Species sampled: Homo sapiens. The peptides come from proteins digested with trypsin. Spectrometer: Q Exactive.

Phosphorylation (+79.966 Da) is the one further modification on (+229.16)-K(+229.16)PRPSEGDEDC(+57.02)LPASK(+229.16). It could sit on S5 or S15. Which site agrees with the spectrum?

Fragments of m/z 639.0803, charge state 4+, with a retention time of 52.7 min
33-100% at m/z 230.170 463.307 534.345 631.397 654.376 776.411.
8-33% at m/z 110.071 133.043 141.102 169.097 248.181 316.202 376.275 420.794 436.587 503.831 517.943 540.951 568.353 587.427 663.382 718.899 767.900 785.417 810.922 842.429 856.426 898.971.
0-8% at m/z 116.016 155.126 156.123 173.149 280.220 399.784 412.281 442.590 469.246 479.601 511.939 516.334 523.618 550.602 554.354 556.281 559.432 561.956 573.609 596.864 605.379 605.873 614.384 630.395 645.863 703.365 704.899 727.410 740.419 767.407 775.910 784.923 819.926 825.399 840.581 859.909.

Take y2 at 463.307, y3 at 534.345 and y4 at 631.397: this evidence fits S5 and not S15. The residue carrying it is S5: (+229.16)-K(+229.16)PRPS(+79.97)EGDEDC(+57.02)LPASK(+229.16).

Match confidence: 0.99
Peak labels: 133.04 = immonium C(cam); 141.10 = internal PA-CO; 169.10 = internal PA; 230.17 = whole tag; 316.20 = y4²⁺; 376.28 = y1; 412.28 = b3-NH3²⁺; 420.79 = b3²⁺; 463.31 = y2; 469.25 = b8³⁺; 503.83 = b5-H3PO4²⁺; 516.33 = y3-H2O; 534.35 = y3; 550.60 = b10³⁺; 559.43 = a1; 568.35 = b6-H3PO4²⁺; 587.43 = b1; 596.86 = b7-H3PO4²⁺; 631.40 = y4; 654.38 = b8-H3PO4²⁺; 703.37 = b8²⁺; 718.90 = b9-H3PO4²⁺; 776.41 = b10-H3PO4²⁺; 825.40 = b10²⁺; 840.58 = b3; 856.43 = b11-H3PO4²⁺